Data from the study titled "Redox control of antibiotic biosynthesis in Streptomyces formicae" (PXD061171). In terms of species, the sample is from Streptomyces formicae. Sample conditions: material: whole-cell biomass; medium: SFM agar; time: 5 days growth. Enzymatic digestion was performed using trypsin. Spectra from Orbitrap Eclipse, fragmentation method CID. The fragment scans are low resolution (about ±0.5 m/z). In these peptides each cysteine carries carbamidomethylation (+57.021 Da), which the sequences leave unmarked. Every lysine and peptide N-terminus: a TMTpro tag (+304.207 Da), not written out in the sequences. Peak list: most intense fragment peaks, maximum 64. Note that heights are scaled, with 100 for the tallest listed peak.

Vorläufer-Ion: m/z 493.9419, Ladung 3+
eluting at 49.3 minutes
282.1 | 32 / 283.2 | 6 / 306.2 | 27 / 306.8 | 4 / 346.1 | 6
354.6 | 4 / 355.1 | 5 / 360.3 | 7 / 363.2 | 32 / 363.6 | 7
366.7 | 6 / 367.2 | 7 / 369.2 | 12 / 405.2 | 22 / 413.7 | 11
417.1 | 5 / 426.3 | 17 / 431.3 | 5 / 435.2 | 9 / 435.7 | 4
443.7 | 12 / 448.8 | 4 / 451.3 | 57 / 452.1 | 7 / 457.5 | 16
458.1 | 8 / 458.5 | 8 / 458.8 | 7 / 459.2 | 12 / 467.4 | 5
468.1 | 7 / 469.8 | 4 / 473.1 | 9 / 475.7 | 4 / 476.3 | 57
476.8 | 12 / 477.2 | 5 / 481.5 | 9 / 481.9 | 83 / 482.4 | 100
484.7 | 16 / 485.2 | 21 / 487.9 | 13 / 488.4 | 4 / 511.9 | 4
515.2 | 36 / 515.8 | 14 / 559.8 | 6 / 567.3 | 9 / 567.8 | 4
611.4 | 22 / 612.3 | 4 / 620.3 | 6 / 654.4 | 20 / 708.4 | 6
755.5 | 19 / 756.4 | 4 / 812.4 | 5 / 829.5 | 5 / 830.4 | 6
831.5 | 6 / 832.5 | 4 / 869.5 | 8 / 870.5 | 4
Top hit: VYSTNCK (prob. 99%)
Mods: only the fixed ones | Molecular formula: C52[13C]14H108N12[15N]4O19S | Theoretical neutral mass: 1478.8048 Da | Precursor mass error: -0.7 ppm | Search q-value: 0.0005 | Protein match: Phosphate-binding protein (KY5_3809, A0A291QBG6) | Taxon: Streptomyces formicae | Measured neutral mass: 1478.804 Da
Fragment matches: 306.2 y2^2, 363.2 y3^2, 369.2 b4-18^2, 413.7 y4^2, 426.3 b5-18^2, 435.2 b5^2, 451.3 y1, 457.5 y5^2, 515.2 b6^2, 567.3 b2, 611.4 y2, 612.3 y2 13C, 654.4 b3, 755.5 b4, 756.4 b4 13C, 869.5 b5, 870.5 b5 13C